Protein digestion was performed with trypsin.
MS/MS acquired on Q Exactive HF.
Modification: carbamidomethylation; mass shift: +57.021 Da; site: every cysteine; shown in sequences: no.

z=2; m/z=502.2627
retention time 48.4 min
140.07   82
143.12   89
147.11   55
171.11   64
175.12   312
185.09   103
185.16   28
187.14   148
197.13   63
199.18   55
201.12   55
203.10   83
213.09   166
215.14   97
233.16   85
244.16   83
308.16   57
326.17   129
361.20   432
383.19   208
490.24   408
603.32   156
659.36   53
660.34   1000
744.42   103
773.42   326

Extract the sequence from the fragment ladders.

The precursor m/z of 502.2627 at charge 2+ translates to a neutral mass of 1002.511 Da.

Reading from the C-terminal end, the y series starts at water plus a proton (19.018):
y1 175.12: +156.10 = R
y2 361.20: +186.08 = W
y3 490.24: +129.04 = a mass that would fit E
y4 603.32: +113.08 = L/I
y5 660.34: +57.02 = G
y6 773.42: +113.08 = L/I
MH+ exceeds the last y ion by 230.10, corresponding to a gap (could be E + T, or M + V, in either order)

Sequence with mass gaps: {230.10}LGL{129.04}WR. L = Leu or Ile.

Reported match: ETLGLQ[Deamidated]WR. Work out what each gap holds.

230.10 = ET (calculated 230.090)
129.04 = Q[Deamidated] (calculated 129.043)
Its calculated mass is 1002.513 Da, and the precursor gives 1002.511.

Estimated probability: 99%
Peak identities: 660.34 (y5); 361.20 (y2); 490.24 (y3); 773.42 (y6); 175.12 (y1); 383.19 (b4-18); 213.09 (b2-18); 603.32 (y4); 187.14 (internal TL-28); 326.17 (b3-18); 215.14 (internal TL); 143.12 (internal LG-28); 203.10 (a2); 171.11 (internal LG); 197.13 (internal TL-18)